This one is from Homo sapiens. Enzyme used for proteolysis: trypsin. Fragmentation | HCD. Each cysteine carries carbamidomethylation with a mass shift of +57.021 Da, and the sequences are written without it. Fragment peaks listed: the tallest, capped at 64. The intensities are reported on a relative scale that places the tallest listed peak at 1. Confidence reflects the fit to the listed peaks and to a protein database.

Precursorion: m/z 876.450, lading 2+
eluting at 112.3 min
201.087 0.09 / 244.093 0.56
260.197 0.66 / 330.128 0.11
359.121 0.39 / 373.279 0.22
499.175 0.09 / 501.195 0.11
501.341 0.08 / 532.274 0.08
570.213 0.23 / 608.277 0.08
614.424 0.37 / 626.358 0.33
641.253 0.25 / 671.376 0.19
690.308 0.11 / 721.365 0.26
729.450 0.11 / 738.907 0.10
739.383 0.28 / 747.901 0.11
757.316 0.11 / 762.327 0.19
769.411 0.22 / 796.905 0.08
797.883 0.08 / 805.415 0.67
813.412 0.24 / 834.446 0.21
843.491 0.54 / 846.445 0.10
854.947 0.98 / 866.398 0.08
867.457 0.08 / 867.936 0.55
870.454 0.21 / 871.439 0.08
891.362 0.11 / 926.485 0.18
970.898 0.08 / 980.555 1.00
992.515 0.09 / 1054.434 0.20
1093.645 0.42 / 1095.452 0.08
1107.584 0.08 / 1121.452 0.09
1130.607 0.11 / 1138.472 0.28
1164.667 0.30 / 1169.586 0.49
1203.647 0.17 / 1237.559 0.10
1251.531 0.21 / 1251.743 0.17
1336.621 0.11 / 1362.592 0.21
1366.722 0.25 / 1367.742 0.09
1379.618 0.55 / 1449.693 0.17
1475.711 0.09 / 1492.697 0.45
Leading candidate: (carb)-VDQDSALHNDLQILK (prob. 99%)
Chemical formula: C74H122N22O27 | Monoisotopic mass: 1750.8850 Da | Explained intensity: 61% | Organism: Homo sapiens
Assignments: 244.093: internal DQ, 260.197: y2, 359.121: internal DQD, 373.279: y3, 501.195: b4, 501.341: y4, 570.213: b5-H2O, 614.424: y5, 626.358: y11++, 641.253: b6-H2O, 690.308: b12++, 729.450: y6, 738.907: y13-H2O++, 739.383: y13-NH3++, 747.901: y13++, 796.905: y14-NH3++, 805.415: y14++, 843.491: y7, 867.457: p-H2O++, 867.936: p-NH3++, 980.555: y8, 1093.645: y9, 1121.452: b10-NH3, 1138.472: b10, 1164.667: y10, 1362.592: b12-NH3, 1366.722: y12, 1379.618: b12, 1492.697: b13